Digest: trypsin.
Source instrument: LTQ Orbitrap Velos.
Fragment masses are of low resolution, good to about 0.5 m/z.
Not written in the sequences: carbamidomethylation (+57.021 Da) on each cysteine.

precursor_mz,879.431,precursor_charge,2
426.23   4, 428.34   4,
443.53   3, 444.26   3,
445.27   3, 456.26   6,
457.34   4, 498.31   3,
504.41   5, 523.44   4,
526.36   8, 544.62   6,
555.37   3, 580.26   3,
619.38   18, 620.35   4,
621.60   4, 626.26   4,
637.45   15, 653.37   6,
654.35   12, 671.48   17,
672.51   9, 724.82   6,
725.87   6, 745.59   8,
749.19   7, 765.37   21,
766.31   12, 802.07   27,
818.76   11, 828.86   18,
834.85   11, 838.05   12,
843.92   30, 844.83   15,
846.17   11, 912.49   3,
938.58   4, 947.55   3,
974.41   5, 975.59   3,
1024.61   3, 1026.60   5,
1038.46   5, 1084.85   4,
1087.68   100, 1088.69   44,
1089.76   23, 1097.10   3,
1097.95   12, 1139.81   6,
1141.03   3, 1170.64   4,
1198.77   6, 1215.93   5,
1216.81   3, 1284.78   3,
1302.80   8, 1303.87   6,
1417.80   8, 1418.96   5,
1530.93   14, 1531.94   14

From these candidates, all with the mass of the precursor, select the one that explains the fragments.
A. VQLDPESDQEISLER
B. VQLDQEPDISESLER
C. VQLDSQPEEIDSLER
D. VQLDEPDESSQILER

The peptide is VQLDSQPEEIDSLER (C).

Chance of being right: 0.99
Assignments:
504.41 → y(4)
619.38 → y(5)
1087.68 → y(9)
1302.80 → y(11)
1417.80 → y(12)
1530.93 → y(13)
456.26 → b(4)
671.48 → b(6)
1026.60 → b(9)
1139.81 → b(10)
1198.77 → y(10)-NH3
1284.78 → y(11)-H2O
526.36 → b(5)-NH3
653.37 → b(6)-H2O
654.35 → b(6)-NH3
428.34 → a(4)
620.35 → y(5) iso1
672.51 → b(6) iso1
1088.69 → y(9) iso1
1303.87 → y(11) iso1
1418.96 → y(12) iso1
1531.94 → y(13) iso1